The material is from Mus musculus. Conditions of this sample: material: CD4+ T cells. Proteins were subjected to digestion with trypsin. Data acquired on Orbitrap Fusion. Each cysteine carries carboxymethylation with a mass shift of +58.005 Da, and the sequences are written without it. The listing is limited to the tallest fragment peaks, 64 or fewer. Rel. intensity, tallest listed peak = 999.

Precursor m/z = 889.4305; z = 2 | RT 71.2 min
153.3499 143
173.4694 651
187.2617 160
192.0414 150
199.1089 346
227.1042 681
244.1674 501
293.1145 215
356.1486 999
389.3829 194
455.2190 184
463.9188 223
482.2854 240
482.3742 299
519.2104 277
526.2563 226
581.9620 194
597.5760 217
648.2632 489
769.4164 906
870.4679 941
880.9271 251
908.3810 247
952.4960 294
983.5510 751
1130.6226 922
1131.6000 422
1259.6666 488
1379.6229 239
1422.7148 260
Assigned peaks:
b3+	356.1486
y8+	870.4679
y10+	1130.6226
y7+	769.4164
y9+	983.5510
b2+	227.1042
y2+	244.1674
b5+	648.2632
y11+	1259.6666
a2+	199.1089
b4+	519.2104
y12+	1422.7148
p-NH3++	880.9271
internal PVEEA	526.2563
internal EY	293.1145
internal PVEE	455.2190
Hits: {"PEEYEFLTPVEEAPK": "99%"}
PTMs: none | Formula: C82H120N16O28 | Precursor error: +0.4 ppm | Bonds covered: 8 of 14 | Protein's organism: Mus musculus | Stretches of unproven order: P1-E2, P9-A13, P14-K15